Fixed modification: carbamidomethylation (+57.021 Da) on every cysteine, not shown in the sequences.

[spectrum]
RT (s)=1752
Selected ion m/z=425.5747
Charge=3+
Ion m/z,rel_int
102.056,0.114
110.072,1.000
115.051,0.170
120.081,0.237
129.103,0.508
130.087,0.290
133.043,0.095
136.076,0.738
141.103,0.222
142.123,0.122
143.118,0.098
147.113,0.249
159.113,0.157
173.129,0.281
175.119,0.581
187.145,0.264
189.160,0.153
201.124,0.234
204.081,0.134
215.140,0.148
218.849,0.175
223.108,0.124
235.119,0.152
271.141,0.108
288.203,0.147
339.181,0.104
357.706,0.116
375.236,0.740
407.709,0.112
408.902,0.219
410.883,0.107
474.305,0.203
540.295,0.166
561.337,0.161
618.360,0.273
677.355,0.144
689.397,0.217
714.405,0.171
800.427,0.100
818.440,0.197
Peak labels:
ion	m/z
imm E	102.056
y1	175.119
a2	187.145
b2	215.140
y2	288.203
y3	375.236
y4	474.305
y5	561.337
y6	618.360
y7	689.397
y8-18	800.427
y8	818.440
Plausible peptides:
1. ITK(gg)EAGSVSLR: 99%
Molecular formula: C53H95N17O19
Monoisotopic mass: 1273.6990 Da
Share of listed intensity explained: 33%
Bonds covered: 9 of 10
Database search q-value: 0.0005

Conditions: Organism(s): Homo sapiens. The sample: strain: U2OS; material: cells; treatment: MG132 (proteasome inhibitor); dose: 10 µM; time: 4 h; medium: DMEM with 10% fetal bovine serum; extract: diGly (K-ε-GG) antibody enrichment; fraction: pool P2. Proteins were proteolysed with trypsin. Note that the data were acquired on Q Exactive with HCD fragmentation.